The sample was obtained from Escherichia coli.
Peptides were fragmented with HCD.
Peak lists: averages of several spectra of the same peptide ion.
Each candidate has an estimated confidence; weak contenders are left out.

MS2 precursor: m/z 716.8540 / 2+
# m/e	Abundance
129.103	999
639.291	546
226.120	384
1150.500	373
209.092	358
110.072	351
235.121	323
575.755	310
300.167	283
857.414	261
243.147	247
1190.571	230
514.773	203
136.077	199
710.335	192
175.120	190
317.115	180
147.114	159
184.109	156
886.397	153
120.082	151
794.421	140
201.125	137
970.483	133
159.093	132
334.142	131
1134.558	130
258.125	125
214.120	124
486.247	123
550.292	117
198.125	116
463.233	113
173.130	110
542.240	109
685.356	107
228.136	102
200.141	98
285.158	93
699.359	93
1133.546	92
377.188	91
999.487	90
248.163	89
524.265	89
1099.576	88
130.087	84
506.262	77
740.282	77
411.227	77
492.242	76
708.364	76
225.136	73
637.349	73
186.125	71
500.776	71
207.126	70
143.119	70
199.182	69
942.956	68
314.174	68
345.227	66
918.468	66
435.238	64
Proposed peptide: NKGYLFAPHAWE 0.99
Modified residues: none; Calculated monoisotopic mass: 1431.6935 Da; Matched intensity: 47%; Bonds covered: 8 of 11
Fragment assignments: y2 = 334.142, y4 = 542.240, y5 = 639.291, y6 = 710.335, y8 = 970.483, y9 = 1133.546, y10 = 1190.571, b2 = 243.147, b3 = 300.167, b4 = 463.233, b7 = 794.421, b9 2+ = 514.773, b10 = 1099.576, b10 2+ = 550.292, b2-H2O = 225.136, b2-NH3 = 226.120, b9-NH3 2+ = 506.262, a4 = 435.238, int. KG = 186.125, int. PH-CO = 207.126, int. PH = 235.121, int. AW = 258.125, int. PHAW = 492.242, imm H = 110.072, imm F = 120.082, imm Y = 136.077, imm W = 159.093, y9 13C = 1134.558